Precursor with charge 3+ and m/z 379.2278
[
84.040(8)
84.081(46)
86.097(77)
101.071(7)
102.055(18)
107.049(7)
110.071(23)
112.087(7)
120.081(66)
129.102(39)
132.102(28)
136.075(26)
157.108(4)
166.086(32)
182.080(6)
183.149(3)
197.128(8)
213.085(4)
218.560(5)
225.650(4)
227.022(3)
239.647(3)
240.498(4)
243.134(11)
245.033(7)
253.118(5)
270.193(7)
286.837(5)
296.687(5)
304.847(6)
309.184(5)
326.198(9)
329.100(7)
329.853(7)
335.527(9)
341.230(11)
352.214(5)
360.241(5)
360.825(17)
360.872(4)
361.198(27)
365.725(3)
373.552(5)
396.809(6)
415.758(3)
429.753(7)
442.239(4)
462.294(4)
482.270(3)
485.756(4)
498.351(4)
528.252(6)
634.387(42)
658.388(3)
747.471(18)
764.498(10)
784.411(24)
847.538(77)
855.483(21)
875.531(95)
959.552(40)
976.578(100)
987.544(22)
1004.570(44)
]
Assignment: RIAHRIQEL - 0.99
Modifications: none; Molecular formula: C49H86N18O13; Calculated mass: 1134.6622 Da; Mass error: -0.5 ppm; Explained intensity: 54%; Backbone bonds with an ion: 7 of 8; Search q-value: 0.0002; Observed mass: 1134.662 Da; Stretches of unproven order: R1-I2
Labelled peaks: {"y1": 132.102, "y5": 658.388, "b2": 270.193, "b3": 341.230, "b4 2+": 239.647, "b5": 634.387, "b6": 747.471, "b7": 875.531, "b8": 1004.570, "y2-H2O": 243.134, "b5-NH3 2+": 309.184, "b6-NH3 2+": 365.725, "b7-NH3 2+": 429.753, "b8-NH3": 987.544, "a7": 847.538, "a8": 976.578, "precursor-NH3 3+": 373.552, "immonium L/I": 86.097, "immonium Q": 101.071, "immonium E": 102.055, "immonium H": 110.071, "immonium R-NH3": 112.087}

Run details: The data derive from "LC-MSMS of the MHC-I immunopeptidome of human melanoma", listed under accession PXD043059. The biological source of the sample is Homo sapiens. The sample: extract: MHC class I immunoprecipitated peptides. A protease was not used on the sample before the peptides were measured. Mass spectrometer: orbitrap.